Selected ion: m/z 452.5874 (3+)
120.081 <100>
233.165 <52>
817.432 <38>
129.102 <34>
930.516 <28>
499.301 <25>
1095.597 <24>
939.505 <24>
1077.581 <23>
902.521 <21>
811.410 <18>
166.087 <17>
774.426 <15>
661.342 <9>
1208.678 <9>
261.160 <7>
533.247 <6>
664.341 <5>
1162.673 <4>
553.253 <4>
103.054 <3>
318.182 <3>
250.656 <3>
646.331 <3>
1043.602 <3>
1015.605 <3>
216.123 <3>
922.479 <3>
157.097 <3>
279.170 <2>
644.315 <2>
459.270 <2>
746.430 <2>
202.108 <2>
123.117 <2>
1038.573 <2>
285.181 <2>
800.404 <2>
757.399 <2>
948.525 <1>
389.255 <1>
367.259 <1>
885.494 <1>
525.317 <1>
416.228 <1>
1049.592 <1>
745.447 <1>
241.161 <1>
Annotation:
| m/z | ion |
|---|---|
| 120.081 | Imm-F |
| 129.102 | int(GV-28) |
| 157.097 | int(GV) |
| 166.087 | y1 |
| 233.165 | a2 |
| 261.160 | b2 |
| 279.170 | y2 |
| 318.182 | b3 |
| 533.247 | int(FRND) |
| 646.331 | y5-18 |
| 664.341 | y5 |
| 811.410 | y6 |
| 922.479 | y7-17 |
| 939.505 | y7 |
| 1038.573 | y8 |
| 1049.592 | a9 |
| 1077.581 | b9 |
| 1095.597 | y9 |
| 1208.678 | y10 |
Top hit: FIGVKFRNDLF, probability 0.99
Modified residues: none | Calculated monoisotopic mass: 1354.7398 Da | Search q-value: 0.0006 | Source protein: C-C chemokine receptor type 7 (CCR7, P32248)

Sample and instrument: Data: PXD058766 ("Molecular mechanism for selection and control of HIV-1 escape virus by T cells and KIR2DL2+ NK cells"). Species listed for the study: Homo sapiens and Human immunodeficiency virus 1. Experimental condition: strain: CD4.221-C*12:02; material: B lymphoblastoid cells; treatment: HIV-1 NL4-3 PolV472A infection; genotype: virus Pol V472A mutant; time: 3 days post infection; extract: HLA class I peptides (W6/32 immunoprecipitation); fraction: even fraction pool. Take into account that no protease digestion was applied to these peptides. Instrument of acquisition: Q Exactive HF.